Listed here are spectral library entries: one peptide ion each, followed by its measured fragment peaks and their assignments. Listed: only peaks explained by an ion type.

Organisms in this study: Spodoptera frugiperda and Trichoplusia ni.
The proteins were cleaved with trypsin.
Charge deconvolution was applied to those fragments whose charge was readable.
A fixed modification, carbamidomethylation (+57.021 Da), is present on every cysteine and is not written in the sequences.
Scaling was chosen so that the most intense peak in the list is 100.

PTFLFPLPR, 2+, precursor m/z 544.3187
120.081:10 <immonium F>
171.113:26 <a2>
175.119:2 <y1>
181.097:22 <b2-H2O>
183.149:2 <int PL-CO>
199.108:23 <b2>
211.144:2 <int PL>
221.128:5 <int TF-CO>
233.165:5 <int FL-CO>
241.658:1 <y4 2+>
245.129:2 <int FP>
249.123:5 <int TF>
255.145:17 <y2-NH3>
261.159:6 <int FL>
272.172:9 <y2>
315.193:2 <y5 2+>
318.182:1 <a3>
328.165:26 <b3-H2O>
346.176:24 <b3>
358.212:2 <int LFP>
362.208:4 <int TFL>
385.255:2 <y3>
408.227:1 <int FLF>
431.266:9 <a4>
441.251:1 <b4-H2O>
459.261:9 <b4>
465.284:5 <y4-NH3>
482.309:78 <y4>
578.332:4 <a5>
606.331:2 <b5>
612.349:4 <y5-NH3>
629.377:70 <y5>
742.461:55 <y6>
889.530:100 <y7>
972.571:4 <y8-H2O>
990.579:70 <y8>
Match probability: 0.99

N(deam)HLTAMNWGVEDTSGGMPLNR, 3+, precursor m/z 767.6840
129.102:15 <int GV-CO>
157.097:5 <int GV>
159.092:23 <immonium W>
175.119:6 <y1>
217.080:7 <int DT>
225.100:9 <a2>
245.076:4 <int ED>
250.153:7 <y4 2+>
253.094:13 <b2>
301.129:4 <int NW>
366.176:8 <b3>
467.224:6 <b4>
482.273:14 <y4-NH3>
499.298:100 <y4>
520.253:18 <b5-H2O>
538.267:19 <b5>
630.336:14 <y5>
669.302:14 <b6>
687.360:37 <y6>
744.382:95 <y7>
783.343:28 <b7>
831.417:78 <y8>
932.460:44 <y9>
951.433:5 <b8-H2O>
1009.427:6 <b9-NH3>
1026.450:49 <b9>
1029.477:5 <y10-H2O>
1047.495:60 <y10>
1125.504:20 <b10>
1158.514:8 <y11-H2O>
1176.536:56 <y11>
1275.606:6 <y12>
Match probability: 0.95